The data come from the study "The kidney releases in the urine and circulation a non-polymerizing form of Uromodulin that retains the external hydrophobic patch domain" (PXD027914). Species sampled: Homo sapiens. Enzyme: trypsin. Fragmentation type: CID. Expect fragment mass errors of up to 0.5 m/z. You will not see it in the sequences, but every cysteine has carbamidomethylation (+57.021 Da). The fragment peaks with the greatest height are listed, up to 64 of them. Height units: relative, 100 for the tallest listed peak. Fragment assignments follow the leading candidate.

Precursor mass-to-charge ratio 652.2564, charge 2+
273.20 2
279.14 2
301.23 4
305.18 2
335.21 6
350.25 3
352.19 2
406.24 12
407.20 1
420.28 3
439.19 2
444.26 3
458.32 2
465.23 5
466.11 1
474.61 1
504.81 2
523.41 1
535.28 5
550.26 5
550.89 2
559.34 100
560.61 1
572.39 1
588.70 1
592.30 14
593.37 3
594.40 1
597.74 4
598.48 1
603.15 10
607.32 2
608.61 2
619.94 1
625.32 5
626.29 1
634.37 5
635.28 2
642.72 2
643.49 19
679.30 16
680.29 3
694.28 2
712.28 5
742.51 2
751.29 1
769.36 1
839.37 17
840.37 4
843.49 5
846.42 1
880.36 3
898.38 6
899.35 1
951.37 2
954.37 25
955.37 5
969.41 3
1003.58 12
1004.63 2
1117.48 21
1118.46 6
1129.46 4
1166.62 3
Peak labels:
* 335.21 = y2
* 350.25 = b3
* 406.24 = y3
* 407.20 = y3+i
* 420.28 = y7^2
* 465.23 = b4
* 466.11 = b4+i
* 535.28 = y4
* 550.26 = y9-H2O^2
* 559.34 = y9^2
* 592.30 = y5
* 593.37 = y5+i
* 625.32 = b5
* 626.29 = b5+i
* 643.49 = precursor-H2O^2
* 679.30 = y6
* 680.29 = y6+i
* 712.28 = b6
* 769.36 = b7
* 839.37 = y7
* 840.37 = y7+i
* 880.36 = b8-H2O
* 898.38 = b8
* 899.35 = b8+i
* 954.37 = y8
* 955.37 = y8+i
* 969.41 = b9
* 1117.48 = y9
* 1118.46 = y9+i
* 1129.46 = b10
Proposed sequence: SVYN[+0.9840]CSGEACR [almost certain]
Chemical formula: C50H78N16O21S2
Calculated mass: 1302.4969 Da
Mass error: +1.0 ppm
Share of listed intensity explained: 78%
Backbone bonds with an ion: 9 of 10
Protein: Alpha-N-acetylglucosaminidase (NAGLU, P54802)
Position in protein: 500-510
Order not fixed by the main ion series: S1-V2